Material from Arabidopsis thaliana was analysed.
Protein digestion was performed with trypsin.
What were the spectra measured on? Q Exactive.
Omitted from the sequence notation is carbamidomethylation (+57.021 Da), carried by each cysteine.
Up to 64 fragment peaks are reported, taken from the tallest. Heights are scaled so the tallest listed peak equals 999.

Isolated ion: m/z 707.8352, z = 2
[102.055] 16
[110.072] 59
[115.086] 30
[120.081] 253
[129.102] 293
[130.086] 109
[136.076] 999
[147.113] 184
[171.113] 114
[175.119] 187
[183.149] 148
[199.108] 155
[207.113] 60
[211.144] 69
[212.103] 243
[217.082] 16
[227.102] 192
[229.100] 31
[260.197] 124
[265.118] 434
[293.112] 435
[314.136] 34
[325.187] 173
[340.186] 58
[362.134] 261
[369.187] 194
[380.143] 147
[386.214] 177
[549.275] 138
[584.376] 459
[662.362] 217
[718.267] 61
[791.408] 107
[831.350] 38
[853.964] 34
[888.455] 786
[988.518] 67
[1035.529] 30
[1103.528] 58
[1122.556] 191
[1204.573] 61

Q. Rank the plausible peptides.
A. YESFPEIYPNR
Probability correct: 99%

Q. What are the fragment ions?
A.
175.119,y1
386.214,y3
549.275,y4
662.362,y5
791.408,y6
888.455,y7
1035.529,y8
1122.556,y9
293.112,b2
380.143,b3
369.187,y3-NH3
362.134,b3-H2O
265.118,a2
199.108,int. PE-CO
212.103,int. PN
217.082,int. ES
227.102,int. PE
340.186,int. PEI
102.055,immonium E
120.081,immonium F
136.076,immonium Y

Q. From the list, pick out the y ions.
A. y1, y3, y4, y5, y6, y7, y8 and y9.

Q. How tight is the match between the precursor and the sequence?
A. Compared with the calculated m/z (707.8355), the error amounts to -0.4 ppm.

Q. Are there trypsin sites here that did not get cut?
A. It has none.

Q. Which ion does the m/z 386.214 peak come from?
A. The peak at m/z 386.214 belongs to y3, i.e. the last 3 residues (PNR), charge 1+.